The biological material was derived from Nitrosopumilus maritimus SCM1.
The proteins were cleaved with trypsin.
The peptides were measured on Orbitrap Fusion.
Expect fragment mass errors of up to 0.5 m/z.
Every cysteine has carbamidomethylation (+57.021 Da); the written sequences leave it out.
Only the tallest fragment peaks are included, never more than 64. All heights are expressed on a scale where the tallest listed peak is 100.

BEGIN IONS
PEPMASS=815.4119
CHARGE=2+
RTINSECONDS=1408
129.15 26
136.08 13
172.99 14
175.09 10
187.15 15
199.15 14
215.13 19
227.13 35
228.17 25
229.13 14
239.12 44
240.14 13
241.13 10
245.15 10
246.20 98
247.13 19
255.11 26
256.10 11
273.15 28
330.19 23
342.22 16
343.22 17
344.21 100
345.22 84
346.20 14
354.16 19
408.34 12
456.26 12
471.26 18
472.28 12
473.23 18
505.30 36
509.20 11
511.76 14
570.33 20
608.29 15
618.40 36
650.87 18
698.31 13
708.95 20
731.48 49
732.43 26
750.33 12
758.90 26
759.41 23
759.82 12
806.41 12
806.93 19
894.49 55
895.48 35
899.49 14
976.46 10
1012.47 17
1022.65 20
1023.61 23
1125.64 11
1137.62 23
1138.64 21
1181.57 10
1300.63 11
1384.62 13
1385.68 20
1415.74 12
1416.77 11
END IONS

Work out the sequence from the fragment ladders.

The 2+ precursor at m/z 815.4119 corresponds to a neutral mass of 1628.809 Da.

Starting from water plus a proton (19.018), the y series reads from the C-terminus:
y1 175.09: +156.07 = R
y2 246.20: +71.11 = A
y? 505.30: +259.10 = a gap that may be C(+57.02) + V, or K/Q + M (this step gives no order)
y? 618.40: +113.10 = L/I
y? 731.48: +113.08 = L/I
y? 894.49: +163.01 = Y
y? 1022.65: +128.16 = K/Q
y? 1137.62: +114.97 = D
y? 1300.63: +163.01 = Y
y? 1415.74: +115.11 = D
Subtract the last y ion from the whole peptide (MH+): 214.08 = a gap that may be D + V, or L/I + T (this step gives no order)

The b ladder begins at 1.007 (a proton) and is read from the N-terminus:
b2 215.13: +214.12 = a gap that may be D + V, or L/I + T (this step gives no order)
b3 330.19: +115.06 = D
b5 608.29: +278.10 = a gap that may be D + Y, or F + M, or M + M(+15.99) (this step gives no order)
b7 899.49: +291.20 = a gap that may be C(+57.02) + M, or K/Q + Y (this step gives no order)
b8 1012.47: +112.98 = L/I
b9 1125.64: +113.17 = L/I
b? 1384.62: +258.98 = a gap that may be C(+57.02) + V, or K/Q + M (this step gives no order)
Difference between MH+ less water and the last b ion: 227.19 = a gap that may be A + R, or K/Q + V, or L/I + N (this step gives no order)

So far the sequence reads {214.12}DYD(K/Q)YLL{258.98}AR, with masses in place of the unread parts. Each L may be isoleucine.

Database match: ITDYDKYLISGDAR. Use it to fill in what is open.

IT weighs 214.132, for the gap of 214.12.
SGD weighs 259.080, for the gap of 258.98.
The whole peptide comes to 1628.805 Da, against 1628.809 measured.

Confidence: 0.99
Fragment ions: 136.08 -> immonium Y | 175.09 -> y1 | 187.15 -> a2 | 215.13 -> b2 | 246.20 -> y2 | 330.19 -> b3 | 343.22 -> y3-18 | 344.21 -> y3-17 | 505.30 -> y5 | 511.76 -> y9(2+) | 608.29 -> b5 | 618.40 -> y6 | 650.87 -> y11(2+) | 731.48 -> y7 | 732.43 -> y7 iso1 | 758.90 -> y13(2+) | 806.41 -> precursor-18(2+) | 894.49 -> y8 | 895.48 -> y8 iso1 | 899.49 -> b7 | 1012.47 -> b8 | 1022.65 -> y9 | 1125.64 -> b9 | 1137.62 -> y10 | 1138.64 -> y10 iso1 | 1300.63 -> y11 | 1384.62 -> b12 | 1415.74 -> y12 | 1416.77 -> y12 iso1